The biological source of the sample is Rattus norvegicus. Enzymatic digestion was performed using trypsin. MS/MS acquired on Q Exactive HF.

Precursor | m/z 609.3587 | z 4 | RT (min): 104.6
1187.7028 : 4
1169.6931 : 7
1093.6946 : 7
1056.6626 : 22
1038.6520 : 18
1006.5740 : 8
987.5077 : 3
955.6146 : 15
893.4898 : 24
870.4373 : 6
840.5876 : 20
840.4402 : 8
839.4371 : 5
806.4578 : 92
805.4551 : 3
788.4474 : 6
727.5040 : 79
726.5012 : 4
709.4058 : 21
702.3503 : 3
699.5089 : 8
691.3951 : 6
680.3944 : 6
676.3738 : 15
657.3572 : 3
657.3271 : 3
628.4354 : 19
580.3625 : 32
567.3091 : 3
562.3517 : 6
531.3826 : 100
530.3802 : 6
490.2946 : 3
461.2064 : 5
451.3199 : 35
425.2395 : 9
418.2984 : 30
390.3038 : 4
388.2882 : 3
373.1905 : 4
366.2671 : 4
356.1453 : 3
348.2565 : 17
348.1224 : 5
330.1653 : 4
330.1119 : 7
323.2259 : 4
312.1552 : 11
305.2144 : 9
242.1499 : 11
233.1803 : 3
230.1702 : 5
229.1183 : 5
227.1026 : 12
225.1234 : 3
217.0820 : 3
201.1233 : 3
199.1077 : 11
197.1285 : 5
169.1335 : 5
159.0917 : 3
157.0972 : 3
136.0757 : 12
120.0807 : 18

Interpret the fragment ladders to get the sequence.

A precursor at m/z 609.3587 with charge 4+ means a neutral mass of 2433.406 Da.

y series, C-terminal residue first, counted from water plus a proton (19.018):
y1 451.3199: +432.3021 = K(+304.21)
y2 580.3625: +129.0426 = E
y3 709.4058: +129.0433 = E
y4 806.4578: +97.0520 = P
y5 893.4898: +87.0320 = S
y6 1006.5740: +113.0842 = L/I
Taking the last y ion from MH+ leaves 1427.84 = a gap, left open

b series read N-terminus first; origin at a proton (1.007):
b1 418.2984: +417.2911 = L/I with the terminal +304.21
b2 531.3826: +113.0842 = L/I
b3 628.4354: +97.0528 = P
b4 727.5040: +99.0686 = V
b5 840.5876: +113.0836 = L/I
b6 955.6146: +115.0270 = D
b7 1056.6626: +101.0480 = T
b8 1187.7028: +131.0402 = M

Joining the ladders at b 1187.7028 and y 1006.5740: 241.14 = tentatively L/I + Q, order unknown

Together the steps give [TMTpro]-LLPVLDTM[241.14]LSPEEK[TMTpro], with each open stretch written as its mass. L is written for L/I.

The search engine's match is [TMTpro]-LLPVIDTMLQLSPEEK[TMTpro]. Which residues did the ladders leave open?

Gap 241.14 -> LQ (241.143)
Peptide mass: 2433.405 Da (calculated).

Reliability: 99%
Marked peaks: 531.38 = b2; 806.46 = y4; 727.50 = b4; 451.32 = y1; 580.36 = y2; 418.30 = b1; 893.49 = y5; 1056.66 = b7; 709.41 = y3; 840.59 = b5; 628.44 = b3; 1038.65 = b7-H2O; 955.61 = b6; 227.10 = PE internal; 242.15 = LQ internal; 199.11 = PE-CO internal; 312.16 = IDT-H2O internal; 425.24 = PVID internal; 305.21 = tag ion; 699.51 = a4; 1006.57 = y6; 330.11 = DTM-H2O internal; 1169.69 = b8-H2O; 562.35 = y2-H2O; 788.45 = y4-H2O; 691.40 = y3-H2O; 461.21 = IDTM internal; 348.12 = DTM internal; 169.13 = PV-CO internal; 197.13 = PV internal; 229.12 = ID internal; 390.30 = a1; 1187.70 = b8; 330.17 = IDT internal; 373.19 = MLQ internal; 217.08 = DT internal; 356.15 = PEE internal; 201.12 = LS internal; 657.33 = PVIDTM internal